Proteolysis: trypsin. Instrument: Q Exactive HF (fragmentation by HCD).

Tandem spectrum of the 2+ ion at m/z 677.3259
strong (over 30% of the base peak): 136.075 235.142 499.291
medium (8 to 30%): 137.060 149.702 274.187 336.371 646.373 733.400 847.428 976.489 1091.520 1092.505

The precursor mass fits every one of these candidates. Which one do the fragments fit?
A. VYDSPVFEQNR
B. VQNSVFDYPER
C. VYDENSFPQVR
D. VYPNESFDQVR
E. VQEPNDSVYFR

Best fit: C

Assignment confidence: very high, 99%
Annotation:
immonium Y 136.08
a2 235.14
y2 274.19
y4 499.29
y5 646.37
y6 733.40
y7 847.43
y8 976.49
y9 1091.52